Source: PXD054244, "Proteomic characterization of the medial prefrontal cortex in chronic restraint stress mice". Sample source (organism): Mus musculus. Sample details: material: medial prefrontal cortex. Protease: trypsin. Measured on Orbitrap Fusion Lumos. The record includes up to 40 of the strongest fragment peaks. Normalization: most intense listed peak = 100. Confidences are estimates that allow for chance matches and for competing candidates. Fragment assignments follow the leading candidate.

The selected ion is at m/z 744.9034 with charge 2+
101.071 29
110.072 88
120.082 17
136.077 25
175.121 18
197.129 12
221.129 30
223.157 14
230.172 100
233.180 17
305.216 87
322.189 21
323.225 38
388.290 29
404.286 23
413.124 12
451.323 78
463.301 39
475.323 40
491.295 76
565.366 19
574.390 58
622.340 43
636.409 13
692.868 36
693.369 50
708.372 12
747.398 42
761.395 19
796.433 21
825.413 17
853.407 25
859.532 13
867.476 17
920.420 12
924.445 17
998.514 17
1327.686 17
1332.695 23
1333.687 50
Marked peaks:
451.323 y1
565.366 y2
636.409 y3
796.433 y4
867.476 y5
998.514 y6
491.295 b1
622.340 b2
693.369 b3
853.407 b4
924.445 b5
463.301 a1
825.413 a4
305.216 cleaved tag
Peptide candidates:
- [+304.2071]-WMAC[+57.0215]ANK[+304.2071] | 0.99
Elemental formula: C53[13C]14H107N13[15N]4O16S2 | Explained intensity: 40% | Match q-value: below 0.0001 | Organism: Mus musculus | Stretches of unproven order: none